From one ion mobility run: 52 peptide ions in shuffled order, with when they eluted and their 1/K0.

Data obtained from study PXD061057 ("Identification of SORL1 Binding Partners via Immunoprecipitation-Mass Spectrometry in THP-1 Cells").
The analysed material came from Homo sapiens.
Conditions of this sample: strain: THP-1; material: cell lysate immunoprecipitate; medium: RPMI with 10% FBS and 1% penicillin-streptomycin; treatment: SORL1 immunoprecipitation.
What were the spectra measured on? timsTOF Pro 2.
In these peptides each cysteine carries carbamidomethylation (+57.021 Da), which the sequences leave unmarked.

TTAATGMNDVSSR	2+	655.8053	8.5	0.923
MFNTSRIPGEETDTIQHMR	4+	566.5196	20.4	0.844
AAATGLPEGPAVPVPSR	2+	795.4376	22.3	0.991
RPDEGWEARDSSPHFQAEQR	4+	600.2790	12.7	0.872
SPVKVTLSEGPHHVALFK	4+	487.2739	20.1	0.806
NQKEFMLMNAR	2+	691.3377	17.5	0.975
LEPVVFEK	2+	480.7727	20.1	0.796
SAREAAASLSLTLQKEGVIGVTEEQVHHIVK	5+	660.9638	31.0	0.889
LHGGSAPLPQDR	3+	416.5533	8.5	0.707
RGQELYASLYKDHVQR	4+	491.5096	15.1	0.797
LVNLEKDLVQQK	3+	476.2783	19.8	0.800
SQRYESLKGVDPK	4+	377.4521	9.3	0.739
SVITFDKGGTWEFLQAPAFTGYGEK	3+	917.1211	38.1	0.979
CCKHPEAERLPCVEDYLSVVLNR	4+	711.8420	33.4	0.841
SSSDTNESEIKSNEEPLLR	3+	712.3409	16.1	0.906
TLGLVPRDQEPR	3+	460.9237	14.5	0.770
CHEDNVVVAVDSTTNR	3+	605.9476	14.1	0.874
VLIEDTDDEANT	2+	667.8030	16.2	0.954
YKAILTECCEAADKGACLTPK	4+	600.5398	18.1	0.899
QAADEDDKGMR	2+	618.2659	2.8	0.920
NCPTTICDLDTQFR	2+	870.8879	23.8	1.055
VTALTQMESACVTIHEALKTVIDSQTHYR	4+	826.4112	41.7	1.033
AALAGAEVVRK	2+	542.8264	10.1	0.889
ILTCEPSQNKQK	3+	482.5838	6.9	0.783
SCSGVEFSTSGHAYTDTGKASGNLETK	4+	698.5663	15.2	0.952
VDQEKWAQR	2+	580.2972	7.5	0.902
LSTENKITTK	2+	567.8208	6.9	0.875
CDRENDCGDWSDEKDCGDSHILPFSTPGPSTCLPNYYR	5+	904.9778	29.4	1.067
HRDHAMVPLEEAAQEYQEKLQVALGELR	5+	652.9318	39.5	0.916
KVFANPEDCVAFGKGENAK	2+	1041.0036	16.6	1.159
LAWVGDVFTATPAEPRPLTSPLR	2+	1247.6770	36.3	1.422
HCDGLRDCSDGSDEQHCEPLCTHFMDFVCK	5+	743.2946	25.4	0.980
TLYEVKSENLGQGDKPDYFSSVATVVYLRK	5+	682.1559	30.3	0.968
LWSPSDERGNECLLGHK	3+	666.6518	19.0	0.866
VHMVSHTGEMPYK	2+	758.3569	10.6	1.025
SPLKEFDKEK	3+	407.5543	8.7	0.719
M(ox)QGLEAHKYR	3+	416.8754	6.1	0.740
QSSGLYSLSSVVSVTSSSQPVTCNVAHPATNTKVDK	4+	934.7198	27.5	1.091
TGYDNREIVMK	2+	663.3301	11.9	0.944
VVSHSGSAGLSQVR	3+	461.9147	8.2	0.802
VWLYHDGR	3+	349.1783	14.2	0.714
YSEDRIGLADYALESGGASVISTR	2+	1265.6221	29.3	1.312
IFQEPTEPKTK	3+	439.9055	10.9	0.770
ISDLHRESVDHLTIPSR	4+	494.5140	16.5	0.844
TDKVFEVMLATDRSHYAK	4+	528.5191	22.2	0.782
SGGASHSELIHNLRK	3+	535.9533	8.4	0.810
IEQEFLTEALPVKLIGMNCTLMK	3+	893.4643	41.5	0.989
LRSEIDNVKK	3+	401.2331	6.7	0.719
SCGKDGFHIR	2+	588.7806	7.8	0.909
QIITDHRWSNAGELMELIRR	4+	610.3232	30.5	0.883
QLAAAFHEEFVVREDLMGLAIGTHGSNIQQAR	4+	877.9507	35.3	1.079
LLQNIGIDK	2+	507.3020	19.3	0.862